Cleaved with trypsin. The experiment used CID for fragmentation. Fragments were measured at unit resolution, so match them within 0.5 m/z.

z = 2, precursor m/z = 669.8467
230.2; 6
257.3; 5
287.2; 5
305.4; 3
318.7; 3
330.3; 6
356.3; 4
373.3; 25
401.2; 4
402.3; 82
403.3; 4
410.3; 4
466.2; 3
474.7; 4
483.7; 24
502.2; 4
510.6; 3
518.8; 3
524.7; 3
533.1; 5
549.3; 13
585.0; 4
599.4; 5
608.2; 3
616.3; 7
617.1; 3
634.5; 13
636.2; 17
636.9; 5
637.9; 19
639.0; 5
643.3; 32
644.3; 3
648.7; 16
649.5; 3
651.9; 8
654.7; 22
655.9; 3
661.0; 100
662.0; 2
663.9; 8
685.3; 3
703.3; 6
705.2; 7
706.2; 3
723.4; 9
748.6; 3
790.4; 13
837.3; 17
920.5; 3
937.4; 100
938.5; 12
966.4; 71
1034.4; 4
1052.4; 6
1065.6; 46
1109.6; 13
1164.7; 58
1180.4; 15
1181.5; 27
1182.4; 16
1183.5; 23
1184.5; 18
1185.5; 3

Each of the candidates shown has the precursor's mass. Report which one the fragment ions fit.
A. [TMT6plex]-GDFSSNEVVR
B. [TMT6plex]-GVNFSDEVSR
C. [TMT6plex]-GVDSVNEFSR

[TMT6plex]-GDFSSNEVVR (A). Matched b and y ions per candidate: 16 for A, 3 for B and 4 for C.

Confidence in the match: 99%
Fragment assignments:
| m/z | ion |
|---|---|
| 257.3 | y2-NH3 |
| 287.2 | b1 |
| 356.3 | y3-NH3 |
| 373.3 | y3 |
| 402.3 | b2 |
| 403.3 | b2 13C |
| 502.2 | y4 |
| 549.3 | b3 |
| 599.4 | y5-NH3 |
| 608.2 | a4 |
| 616.3 | y5 |
| 636.2 | b4 |
| 661.0 | prec-H2O²⁺ |
| 685.3 | y6-H2O |
| 703.3 | y6 |
| 705.2 | b5-H2O |
| 706.2 | b5-H2O 13C |
| 723.4 | b5 |
| 790.4 | y7 |
| 837.3 | b6 |
| 920.5 | y8-NH3 |
| 937.4 | y8 |
| 938.5 | y8 13C |
| 966.4 | b7 |
| 1034.4 | y9-H2O |
| 1052.4 | y9 |
| 1065.6 | b8 |
| 1164.7 | b9 |